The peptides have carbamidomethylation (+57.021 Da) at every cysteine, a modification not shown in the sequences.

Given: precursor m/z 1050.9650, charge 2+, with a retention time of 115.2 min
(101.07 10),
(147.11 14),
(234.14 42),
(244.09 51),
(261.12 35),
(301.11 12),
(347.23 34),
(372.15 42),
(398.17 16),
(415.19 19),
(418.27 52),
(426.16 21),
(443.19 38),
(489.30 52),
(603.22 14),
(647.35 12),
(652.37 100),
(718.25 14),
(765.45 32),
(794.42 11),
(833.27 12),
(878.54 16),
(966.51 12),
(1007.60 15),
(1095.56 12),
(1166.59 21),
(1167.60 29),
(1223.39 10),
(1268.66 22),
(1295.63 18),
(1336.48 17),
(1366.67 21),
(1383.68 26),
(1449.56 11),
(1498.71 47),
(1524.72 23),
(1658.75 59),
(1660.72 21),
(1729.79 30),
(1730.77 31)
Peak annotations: 101.07: a2, 147.11: y1, 234.14: y2, 244.09: b3, 301.11: GDQ internal, 347.23: y3, 372.15: b4, 418.27: y4, 426.16: b5-NH3, 443.19: b5, 489.30: y5, 603.22: b6, 652.37: y6, 718.25: b7, 765.45: y7, 833.27: b8, 878.54: y8, 1167.60: y10, 1223.39: b11, 1268.66: y11, 1336.48: b12, 1366.67: y12-NH3, 1383.68: y12, 1449.56: b13, 1498.71: y13, 1658.75: y14
Peptide: AGDQACDDTCELIYAALSK, probability 99%
Formula: C86H137N23O34S2
Monoisotopic mass: 2099.9140 Da
Error: +0.7 ppm
Cleavages seen: 15 of 18
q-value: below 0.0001
Residues the ladder does not order: A1-D3, C10-E11
Further peaks fit a co-eluting peptide: ADIDYGTAEAETAFGICGIK (2+), giving 647.35: y6, 794.42: y7, 966.51: y9, 1166.59: y11, 1295.63: y12

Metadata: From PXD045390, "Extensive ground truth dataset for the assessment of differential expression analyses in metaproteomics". Peptides were produced with trypsin as the protease. Run on Orbitrap Exploris 480, fragmented with HCD.